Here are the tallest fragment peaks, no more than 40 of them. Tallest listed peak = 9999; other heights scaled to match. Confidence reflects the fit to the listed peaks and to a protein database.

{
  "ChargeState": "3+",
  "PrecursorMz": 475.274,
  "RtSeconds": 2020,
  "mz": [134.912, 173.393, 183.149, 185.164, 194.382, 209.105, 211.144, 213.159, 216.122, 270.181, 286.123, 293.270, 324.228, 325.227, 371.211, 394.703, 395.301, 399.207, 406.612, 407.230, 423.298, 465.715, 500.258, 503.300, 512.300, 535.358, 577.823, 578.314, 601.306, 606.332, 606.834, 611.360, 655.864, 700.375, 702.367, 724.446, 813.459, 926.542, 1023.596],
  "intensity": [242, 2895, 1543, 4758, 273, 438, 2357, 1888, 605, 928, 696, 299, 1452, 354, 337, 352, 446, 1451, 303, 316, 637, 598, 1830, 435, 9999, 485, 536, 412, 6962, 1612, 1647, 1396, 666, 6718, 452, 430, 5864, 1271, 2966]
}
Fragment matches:
m/z 399.207: y3
m/z 500.258: y4
m/z 601.306: y5
m/z 700.375: y6
m/z 813.459: y7
m/z 407.230: y7++
m/z 926.542: y8
m/z 1023.596: y9
m/z 512.300: y9++
m/z 577.823: y10++
m/z 606.332: y11++
m/z 655.864: y12++
m/z 213.159: b2
m/z 270.181: b3
m/z 611.360: b6
m/z 724.446: b7
m/z 503.300: y9-H2O++
m/z 185.164: a2
m/z 183.149: int PL-CO
m/z 211.144: int PL
m/z 286.123: int GMP
m/z 324.228: int PLL
m/z 423.298: int PLLV
m/z 606.834: y11++ isotope
Best match: IVGMPLLVTTSHR
Confidence in the match: 99%
Chemical formula: C63H110N18O17S; Calculated monoisotopic mass: 1422.8017 Da; Bonds covered: 10 of 12; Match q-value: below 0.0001; Source protein: SEC-C motif protein (FEAC_18260, A0A0D8FU32); Protein positions: 590-602; Organism: Ferrimicrobium acidiphilum; Precursor neutral mass: 1422.800 Da; Specificity: one end was not made by the enzyme; Order not fixed by the main ion series: S11-R13

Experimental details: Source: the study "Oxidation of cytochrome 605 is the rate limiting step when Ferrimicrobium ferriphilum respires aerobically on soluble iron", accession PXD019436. Origin (species): Ferrimicrobium acidiphilum DSM 19497. Conditions of this sample: run type: fraction series; strain: DSM 19497; material: cells; fraction: basic reverse phase fraction 05. The sample was digested using trypsin. Acquisition: HCD on Orbitrap Fusion.